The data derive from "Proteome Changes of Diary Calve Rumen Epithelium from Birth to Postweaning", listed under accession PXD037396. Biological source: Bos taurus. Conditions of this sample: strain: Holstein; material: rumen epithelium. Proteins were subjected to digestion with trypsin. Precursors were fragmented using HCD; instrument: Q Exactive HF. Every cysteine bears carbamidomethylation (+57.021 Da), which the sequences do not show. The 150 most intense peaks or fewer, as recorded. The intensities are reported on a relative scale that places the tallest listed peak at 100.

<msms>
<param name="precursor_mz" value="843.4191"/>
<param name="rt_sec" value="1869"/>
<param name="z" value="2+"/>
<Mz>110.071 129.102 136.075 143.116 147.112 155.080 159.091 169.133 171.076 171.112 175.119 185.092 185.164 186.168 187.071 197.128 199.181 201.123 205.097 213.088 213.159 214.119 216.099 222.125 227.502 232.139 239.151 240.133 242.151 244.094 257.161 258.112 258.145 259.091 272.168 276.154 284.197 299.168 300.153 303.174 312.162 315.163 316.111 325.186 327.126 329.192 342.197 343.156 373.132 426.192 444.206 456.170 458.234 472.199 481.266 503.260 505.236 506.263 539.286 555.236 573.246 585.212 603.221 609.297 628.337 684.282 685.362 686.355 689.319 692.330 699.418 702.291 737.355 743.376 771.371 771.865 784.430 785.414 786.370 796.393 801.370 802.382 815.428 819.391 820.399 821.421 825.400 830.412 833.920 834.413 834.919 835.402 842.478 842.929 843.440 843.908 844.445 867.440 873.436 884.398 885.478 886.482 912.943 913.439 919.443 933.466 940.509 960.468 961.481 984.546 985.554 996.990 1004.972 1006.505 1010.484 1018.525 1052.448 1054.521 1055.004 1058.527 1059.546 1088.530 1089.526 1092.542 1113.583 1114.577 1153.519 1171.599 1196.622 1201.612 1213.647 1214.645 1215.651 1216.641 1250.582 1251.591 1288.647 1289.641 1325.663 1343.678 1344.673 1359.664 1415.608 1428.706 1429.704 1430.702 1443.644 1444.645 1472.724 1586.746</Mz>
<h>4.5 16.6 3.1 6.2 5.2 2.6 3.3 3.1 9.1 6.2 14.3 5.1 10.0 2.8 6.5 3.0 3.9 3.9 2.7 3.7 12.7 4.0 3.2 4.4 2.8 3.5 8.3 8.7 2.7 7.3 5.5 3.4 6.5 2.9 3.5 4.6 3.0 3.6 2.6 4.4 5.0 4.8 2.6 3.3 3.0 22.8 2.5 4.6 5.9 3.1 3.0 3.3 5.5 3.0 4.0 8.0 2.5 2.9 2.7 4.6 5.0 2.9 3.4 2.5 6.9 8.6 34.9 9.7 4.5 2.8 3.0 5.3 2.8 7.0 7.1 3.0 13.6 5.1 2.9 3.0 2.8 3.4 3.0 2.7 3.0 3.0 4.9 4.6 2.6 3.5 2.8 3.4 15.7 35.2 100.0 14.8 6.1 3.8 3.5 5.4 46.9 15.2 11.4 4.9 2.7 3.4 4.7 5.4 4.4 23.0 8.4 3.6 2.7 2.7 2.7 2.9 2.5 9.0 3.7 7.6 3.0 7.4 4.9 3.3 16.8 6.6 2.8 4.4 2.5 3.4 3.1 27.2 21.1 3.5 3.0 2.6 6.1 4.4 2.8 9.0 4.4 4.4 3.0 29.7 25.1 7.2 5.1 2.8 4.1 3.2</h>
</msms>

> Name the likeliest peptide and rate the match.
VGGEETEVTVGGLEPGR (0.99)

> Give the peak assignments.
mz,ion
129.10,a2
143.12,GL-CO internal
155.08,PG internal
171.11,GL internal
175.12,y1
187.07,GE internal
201.12,VT internal
214.12,b3
232.14,y2
240.13,TVG-H2O internal
244.09,GGE internal
258.15,TVG internal
259.09,EE internal
300.15,GLE internal
312.16,y3-NH3
315.16,a4
316.11,GEE internal
329.19,y3
343.16,b4
373.13,GGEE internal
444.21,a5
458.23,y4
472.20,b5
555.24,b6-H2O
573.25,b6
628.34,y6
684.28,b7-H2O
685.36,y7
702.29,b7
784.43,y8
801.37,b8
834.41,parent-H2O 2+
834.92,parent-H2O 2+ M+1
884.40,b9-H2O
885.48,y9
886.48,y9 M+1
984.55,y10
985.55,y10 M+1
1113.58,y11
1114.58,y11 M+1
1196.62,y12-H2O
1214.65,y12
1215.65,y12 M+1
1325.66,y13-H2O
1343.68,y13
1344.67,y13 M+1
1472.72,y14
1586.75,y16

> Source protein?
Tenascin-X (TN-X, O18977), residues 3102 to 3118.

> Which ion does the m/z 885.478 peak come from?
The signal at m/z 885.478 is annotated y9: the last 9 residues (TVGGLEPGR), charge 1+.